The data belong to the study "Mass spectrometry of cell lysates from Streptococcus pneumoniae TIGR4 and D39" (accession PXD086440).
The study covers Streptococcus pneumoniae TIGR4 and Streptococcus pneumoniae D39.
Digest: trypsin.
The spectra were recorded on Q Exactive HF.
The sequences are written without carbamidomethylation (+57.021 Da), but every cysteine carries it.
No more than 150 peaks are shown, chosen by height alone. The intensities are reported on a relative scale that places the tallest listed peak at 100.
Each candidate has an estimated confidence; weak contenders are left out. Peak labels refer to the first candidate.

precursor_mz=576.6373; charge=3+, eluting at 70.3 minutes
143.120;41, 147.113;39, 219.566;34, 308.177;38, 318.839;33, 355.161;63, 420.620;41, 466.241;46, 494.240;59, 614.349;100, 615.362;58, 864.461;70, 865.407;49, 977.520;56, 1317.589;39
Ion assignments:
m/z 147.11: y1
m/z 614.35: y5
m/z 977.52: y8
m/z 864.46: b9
m/z 355.16: int PEQ
Ranked matches:
  SGIADLGHLSYPEQLK (0.90)
Modifications: none
Chemical formula: C77H122N20O25
Theoretical neutral mass: 1726.8890 Da
Precursor error: +0.6 ppm
Explained intensity: 43%
Protein's organism: Streptococcus pneumoniae
Precursor neutral mass: 1726.890 Da
Order not shown by the fragments: S1-H8, S10-Y11, P12-L15